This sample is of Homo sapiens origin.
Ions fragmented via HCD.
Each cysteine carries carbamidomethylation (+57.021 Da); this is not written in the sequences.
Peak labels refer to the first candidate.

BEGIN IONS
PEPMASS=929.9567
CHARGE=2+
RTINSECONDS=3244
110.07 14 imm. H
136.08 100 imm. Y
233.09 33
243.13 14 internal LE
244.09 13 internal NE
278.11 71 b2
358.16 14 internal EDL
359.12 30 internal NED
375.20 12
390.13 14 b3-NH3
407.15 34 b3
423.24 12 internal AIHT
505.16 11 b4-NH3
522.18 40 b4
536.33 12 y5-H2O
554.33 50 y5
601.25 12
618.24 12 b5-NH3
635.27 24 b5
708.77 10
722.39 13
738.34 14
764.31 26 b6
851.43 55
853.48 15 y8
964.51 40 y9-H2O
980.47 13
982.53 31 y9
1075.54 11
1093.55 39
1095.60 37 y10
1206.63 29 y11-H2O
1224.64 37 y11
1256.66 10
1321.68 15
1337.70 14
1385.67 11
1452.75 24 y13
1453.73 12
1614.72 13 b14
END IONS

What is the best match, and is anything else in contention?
{"YNEDLELEDAIHTAIL": "very strong"}

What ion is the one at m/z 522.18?
The ion at m/z 522.18 is b4, corresponding to the first 4 residues (YNED), charge 1+.

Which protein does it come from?
Proteasome subunit alpha type-2 (PSMA2, P25787), residues 178 to 193.

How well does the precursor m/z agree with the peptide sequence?
Error in ppm: -0.4 (calculated m/z 929.9571).

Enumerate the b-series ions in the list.
b2, b3, b4, b5, b6 and b14.